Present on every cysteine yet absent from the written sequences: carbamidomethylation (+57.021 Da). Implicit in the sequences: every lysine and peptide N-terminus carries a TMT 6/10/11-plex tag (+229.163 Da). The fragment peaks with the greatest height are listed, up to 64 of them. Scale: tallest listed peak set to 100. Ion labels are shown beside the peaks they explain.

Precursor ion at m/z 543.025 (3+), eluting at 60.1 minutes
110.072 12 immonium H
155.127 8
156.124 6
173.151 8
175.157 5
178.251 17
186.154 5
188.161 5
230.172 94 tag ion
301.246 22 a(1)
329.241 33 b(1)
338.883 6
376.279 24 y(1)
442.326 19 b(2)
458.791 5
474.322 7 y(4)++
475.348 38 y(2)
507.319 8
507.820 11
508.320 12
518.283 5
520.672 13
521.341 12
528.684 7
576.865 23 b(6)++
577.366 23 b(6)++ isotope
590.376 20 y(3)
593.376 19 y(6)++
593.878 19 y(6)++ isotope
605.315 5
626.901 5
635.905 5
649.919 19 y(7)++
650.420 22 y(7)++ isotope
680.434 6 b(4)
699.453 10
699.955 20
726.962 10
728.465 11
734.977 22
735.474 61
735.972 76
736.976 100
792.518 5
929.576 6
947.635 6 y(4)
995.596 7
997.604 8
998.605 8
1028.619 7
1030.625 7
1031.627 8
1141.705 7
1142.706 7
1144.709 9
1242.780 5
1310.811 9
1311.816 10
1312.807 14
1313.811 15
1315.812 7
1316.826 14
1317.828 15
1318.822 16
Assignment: VITHKDVK, probability 99%
Modifications: only the fixed ones; Chemical formula: C66[13C]12H134N15[15N]3O18; Calculated monoisotopic mass: 1626.0437 Da; Share of listed intensity explained: 39%; Bond coverage: 6 of 7; From protein: Aldehyde oxidase and xanthine dehydrogenase molybdopterin binding (Dhaf_3146, B8G1B6); Position in protein: 239-246; Precursor neutral mass: 1626.053 Da; Order not shown by the fragments: T3-H4

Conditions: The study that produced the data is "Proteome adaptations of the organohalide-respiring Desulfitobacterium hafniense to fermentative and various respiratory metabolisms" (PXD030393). organism=Desulfitobacterium hafniense DCB-2. The sample: strain: DCB-2; material: cells; extract: OFF-Gel peptide fraction; fraction: 11. The digestion used trypsin. Fragmentation was carried out by HCD, with Orbitrap Fusion Lumos as the instrument.